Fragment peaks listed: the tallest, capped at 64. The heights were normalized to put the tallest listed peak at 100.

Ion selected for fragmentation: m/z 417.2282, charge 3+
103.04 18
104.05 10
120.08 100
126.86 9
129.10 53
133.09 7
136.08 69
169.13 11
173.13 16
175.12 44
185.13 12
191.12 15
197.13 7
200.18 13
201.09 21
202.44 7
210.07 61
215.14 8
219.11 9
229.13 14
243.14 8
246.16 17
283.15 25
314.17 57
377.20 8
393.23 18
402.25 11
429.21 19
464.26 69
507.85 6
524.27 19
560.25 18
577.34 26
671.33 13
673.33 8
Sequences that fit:
  NKADMLLAFAR (prob. 99%)
Formula: C55H92N16O15S
Calculated monoisotopic mass: 1248.6649 Da
Bonds covered: 8 of 10
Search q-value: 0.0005
Protein: Putative adenine deaminase YerA (yerA, O34909)
Residues: 476-486
Organism: Bacillus subtilis
Explained peaks: 120.08 Imm-F; 464.26 y4; 175.12 y1; 577.34 y5; 429.21 b4; 393.23 y3; 560.25 b5; 246.16 y2; 191.12 internal AF-CO; 229.13 y2-NH3; 185.13 internal LA; 104.05 Imm-M; 219.11 internal AF; 673.33 b6; 243.14 b2

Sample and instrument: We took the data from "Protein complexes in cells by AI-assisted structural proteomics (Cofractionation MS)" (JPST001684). Origin (species): Bacillus subtilis subsp. subtilis str. 168. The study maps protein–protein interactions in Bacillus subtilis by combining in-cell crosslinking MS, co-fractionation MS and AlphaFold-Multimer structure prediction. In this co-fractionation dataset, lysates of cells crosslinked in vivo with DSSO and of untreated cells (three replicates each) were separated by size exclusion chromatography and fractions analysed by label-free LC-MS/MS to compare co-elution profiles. The sample: strain: 168. The peptides come from proteins digested with trypsin. Recorded on Q Exactive.